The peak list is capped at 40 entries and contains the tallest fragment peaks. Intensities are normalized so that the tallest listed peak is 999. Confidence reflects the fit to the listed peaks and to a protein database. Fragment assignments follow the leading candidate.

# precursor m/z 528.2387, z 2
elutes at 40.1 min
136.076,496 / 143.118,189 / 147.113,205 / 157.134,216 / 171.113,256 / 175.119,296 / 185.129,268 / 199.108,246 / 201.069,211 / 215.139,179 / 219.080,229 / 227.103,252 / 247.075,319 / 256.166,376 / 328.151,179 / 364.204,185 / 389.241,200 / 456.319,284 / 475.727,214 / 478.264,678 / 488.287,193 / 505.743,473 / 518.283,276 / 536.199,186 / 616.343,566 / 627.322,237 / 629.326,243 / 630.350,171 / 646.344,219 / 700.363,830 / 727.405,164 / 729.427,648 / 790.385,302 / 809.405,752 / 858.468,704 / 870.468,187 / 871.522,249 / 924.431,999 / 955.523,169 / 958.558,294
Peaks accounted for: 136.076 is immonium Y | 147.113 is y(1) | 219.080 is a(2) | 247.075 is b(2) | 389.241 is y(3) | 518.283 is y(4) | 536.199 is internal DYQE | 646.344 is y(5) | 809.405 is y(6) | 924.431 is y(7)
Match: MDYQELEK
Probability: 99%
Modifications: none; Formula: C45H70N10O17S; Theoretical neutral mass: 1054.4641 Da; Bond coverage: 6 of 7; Residues whose order the peaks leave open: L6-E7
Likely also present: TPEIQELAR (2+, m/z 528.79): 175.119 is y(1) | 199.108 is b(2) | 328.151 is b(3) | 488.287 is y(4) | 616.343 is y(5) | 729.427 is y(6) | 858.468 is y(7) | 955.523 is y(8)

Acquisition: The biological source of the sample is Moorella thermoacetica ATCC 39073. Recorded for this sample: strain: ATCC 39073. Cleaved with trypsin. Peptides were fragmented with HCD and the spectra were recorded on Orbitrap Fusion Lumos.